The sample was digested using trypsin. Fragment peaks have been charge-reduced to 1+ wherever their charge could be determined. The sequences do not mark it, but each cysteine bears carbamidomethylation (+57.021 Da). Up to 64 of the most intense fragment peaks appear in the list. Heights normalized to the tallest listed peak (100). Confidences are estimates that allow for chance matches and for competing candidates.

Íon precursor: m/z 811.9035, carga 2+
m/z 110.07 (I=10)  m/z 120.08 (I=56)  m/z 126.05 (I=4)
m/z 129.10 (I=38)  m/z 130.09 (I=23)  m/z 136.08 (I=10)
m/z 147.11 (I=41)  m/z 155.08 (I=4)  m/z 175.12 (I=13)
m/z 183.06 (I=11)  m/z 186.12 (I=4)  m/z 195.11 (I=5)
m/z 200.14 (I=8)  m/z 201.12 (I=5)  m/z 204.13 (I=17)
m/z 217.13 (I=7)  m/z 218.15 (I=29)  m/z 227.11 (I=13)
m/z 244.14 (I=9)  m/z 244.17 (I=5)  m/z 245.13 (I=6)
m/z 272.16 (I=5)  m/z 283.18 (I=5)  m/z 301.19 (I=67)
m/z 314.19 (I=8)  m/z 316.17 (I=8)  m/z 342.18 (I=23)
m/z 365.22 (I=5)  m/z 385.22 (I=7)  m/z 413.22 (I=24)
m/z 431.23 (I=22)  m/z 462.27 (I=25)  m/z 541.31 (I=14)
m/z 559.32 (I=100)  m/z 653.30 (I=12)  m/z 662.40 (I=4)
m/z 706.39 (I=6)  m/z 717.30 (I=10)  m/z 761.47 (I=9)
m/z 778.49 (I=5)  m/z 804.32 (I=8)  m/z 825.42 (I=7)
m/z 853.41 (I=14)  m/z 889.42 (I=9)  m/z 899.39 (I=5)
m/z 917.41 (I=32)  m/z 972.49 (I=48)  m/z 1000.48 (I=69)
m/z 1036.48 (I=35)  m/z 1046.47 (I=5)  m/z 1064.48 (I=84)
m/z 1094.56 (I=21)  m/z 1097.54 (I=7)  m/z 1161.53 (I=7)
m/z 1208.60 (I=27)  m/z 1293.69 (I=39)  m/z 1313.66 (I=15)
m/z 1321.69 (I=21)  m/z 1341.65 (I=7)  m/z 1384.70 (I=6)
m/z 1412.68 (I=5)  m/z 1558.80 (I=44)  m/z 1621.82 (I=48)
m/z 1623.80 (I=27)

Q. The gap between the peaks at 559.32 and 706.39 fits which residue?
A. The spacing comes out at 147.07. That corresponds to phenylalanine (F), residue mass 147.07.

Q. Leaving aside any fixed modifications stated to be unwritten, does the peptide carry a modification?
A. Affirmative: oxidation on M4.

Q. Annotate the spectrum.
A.
| m/z | ion |
|---|---|
| 120.08 | F immonium |
| 129.10 | y1-H2O |
| 130.09 | y1-NH3 |
| 147.11 | y1 |
| 200.14 | y2-H2O |
| 201.12 | y2-NH3 |
| 218.15 | y2 |
| 227.11 | b2-NH3 |
| 244.14 | b2 |
| 316.17 | int PFA |
| 342.18 | int FPP |
| 365.22 | y3 |
| 413.22 | int PPFA |
| 462.27 | y4 |
| 559.32 | y5 |
| 653.30 | b6-CH4SO |
| 706.39 | y6 |
| 717.30 | b6 |
| 804.32 | b7 |
| 853.41 | b8-CH4SO |
| 889.42 | a8 |
| 899.39 | b8-H2O |
| 917.41 | b8 |
| 1000.48 | b9-CH4SO |
| 1036.48 | a9 |
| 1046.47 | b9-H2O |
| 1064.48 | b9 |
| 1097.54 | b10-CH4SO |
| 1161.53 | b10 |
| 1341.65 | b12-CH4SO |

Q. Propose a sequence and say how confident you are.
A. SRPM(+15.99)NDSLFPPFAK
P(correct): 95%

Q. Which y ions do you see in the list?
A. y1, y2, y3, y4, y5 and y6.

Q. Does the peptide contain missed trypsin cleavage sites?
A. Missed cleavages: none.